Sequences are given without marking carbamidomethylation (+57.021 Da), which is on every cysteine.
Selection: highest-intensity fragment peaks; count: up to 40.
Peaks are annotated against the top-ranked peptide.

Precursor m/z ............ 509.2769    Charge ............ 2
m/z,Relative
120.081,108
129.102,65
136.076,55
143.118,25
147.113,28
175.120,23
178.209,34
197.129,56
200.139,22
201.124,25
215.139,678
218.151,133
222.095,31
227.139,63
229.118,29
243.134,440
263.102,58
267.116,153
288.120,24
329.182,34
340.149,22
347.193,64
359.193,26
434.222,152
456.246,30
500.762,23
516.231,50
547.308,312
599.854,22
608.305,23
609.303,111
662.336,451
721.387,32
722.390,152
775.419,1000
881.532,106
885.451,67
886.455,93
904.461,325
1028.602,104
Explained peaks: y_1 +K (147.113) | y_2 +A (218.151) | y_3 +E (347.193) | y_4 +S (434.222) | y_5 +L (547.308) | y_6 +D (662.336) | y_7 +I (775.419) | y_8 +E (904.461) | b_2 +LE (243.134) | y_1-H2O (129.102) | y_2-H2O (200.139) | y_2-NH3 (201.124) | y_3-H2O (329.182) | y_8-H2O (886.455) | a_2 (215.139) | precursor-NH3++ (500.762) | int ID (229.118) | int SEA (288.120)
Possible peptides:
- LEIDLSEAK (prob. 99%)
Modifications: none | Elemental formula: C44H76N10O17 | Calculated mass: 1016.5390 Da | Mass error: +0.3 ppm | Protein match: Large ribosomal subunit protein mL38 (LOC113497271, A0A7E5VW88) | Location: 93-101 | Species: Trichoplusia ni | Precursor neutral mass: 1016.539 Da | Order taken from the database: none

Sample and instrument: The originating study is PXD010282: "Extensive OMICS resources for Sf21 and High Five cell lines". Species in the dataset: Spodoptera frugiperda and Trichoplusia ni. The sample: strain: High Five; material: cells; extract: tryptic peptides, high pH reversed-phase prefractionated; method: MaxQuant Andromeda peak list, HCD FTMS. The proteins were cleaved with trypsin. Processing: isotope clusters collapsed and converted to charge 1; other peaks left as measured.